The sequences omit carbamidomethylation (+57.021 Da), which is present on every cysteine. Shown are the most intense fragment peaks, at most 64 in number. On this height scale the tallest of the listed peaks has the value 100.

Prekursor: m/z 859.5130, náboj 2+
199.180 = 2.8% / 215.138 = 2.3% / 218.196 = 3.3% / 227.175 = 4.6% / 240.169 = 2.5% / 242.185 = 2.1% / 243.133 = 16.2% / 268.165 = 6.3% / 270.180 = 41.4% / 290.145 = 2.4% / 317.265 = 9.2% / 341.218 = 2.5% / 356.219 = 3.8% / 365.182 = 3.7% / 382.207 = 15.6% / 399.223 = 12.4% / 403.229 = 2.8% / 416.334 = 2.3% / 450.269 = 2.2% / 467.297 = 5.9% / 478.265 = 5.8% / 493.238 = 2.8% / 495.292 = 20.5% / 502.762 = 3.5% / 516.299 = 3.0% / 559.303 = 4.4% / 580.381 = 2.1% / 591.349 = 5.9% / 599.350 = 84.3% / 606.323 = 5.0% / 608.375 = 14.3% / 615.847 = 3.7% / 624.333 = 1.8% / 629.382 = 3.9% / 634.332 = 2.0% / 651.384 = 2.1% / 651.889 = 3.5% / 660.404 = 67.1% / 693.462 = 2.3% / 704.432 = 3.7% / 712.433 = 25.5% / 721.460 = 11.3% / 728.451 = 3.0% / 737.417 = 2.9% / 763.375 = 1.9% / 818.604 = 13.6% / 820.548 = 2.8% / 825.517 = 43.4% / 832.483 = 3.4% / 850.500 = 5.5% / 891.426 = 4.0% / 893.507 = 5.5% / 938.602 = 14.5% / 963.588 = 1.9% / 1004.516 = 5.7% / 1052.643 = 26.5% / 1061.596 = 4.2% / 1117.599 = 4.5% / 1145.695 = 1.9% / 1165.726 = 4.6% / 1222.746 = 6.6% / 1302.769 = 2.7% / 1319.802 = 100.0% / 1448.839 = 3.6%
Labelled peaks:
m/z 290.145: y2
m/z 403.229: y3
m/z 599.350: y5
m/z 712.433: y6
m/z 825.517: y7
m/z 938.602: y8
m/z 1052.643: y9
m/z 1165.726: y10
m/z 1222.746: y11
m/z 1319.802: y12
m/z 660.404: y12 2+
m/z 1448.839: y13
m/z 270.180: b2
m/z 399.223: b3
m/z 893.507: b8
m/z 1302.769: y12-NH3
m/z 651.889: y12-NH3 2+
m/z 478.265: b4-H2O
m/z 242.185: a2
m/z 850.500: precursor-H2O 2+
m/z 199.180: internal-IL-CO
m/z 215.138: internal-LE-CO
m/z 227.175: internal-IL
m/z 243.133: internal-LE
m/z 268.165: internal-PGL
m/z 341.218: internal-LNI
m/z 382.207: internal-PGLN
m/z 495.292: internal-PGLNI
m/z 608.375: internal-PGLNIL
First choice: [Carbamyl]-ILEPGLNILIPVLDR
Certainty: confident, 99%
Also possible: -
PTMs: carbamylation on the N-terminus | Molecular formula: C79H136N20O22 | Theoretical neutral mass: 1717.0138 Da | Precursor error: -1.4 ppm | Cleavages seen: 11 of 14 | From protein: Stomatin-like protein 2, mitochondrial (STOML2, Q9UJZ1) | Residues: 58-72 | Taxon: Homo sapiens | Observed mass: 1717.011 Da | Residues whose order the peaks leave open: I1-L2, P11-V12, D14-R15

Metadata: The material is from Homo sapiens. Recorded for this sample: strain: BT-474; material: cultured breast cancer cells; extract: full proteome, hydrophilic strong anion exchange fractionation; fraction: 10. Digested with trypsin. Dissociation method: HCD.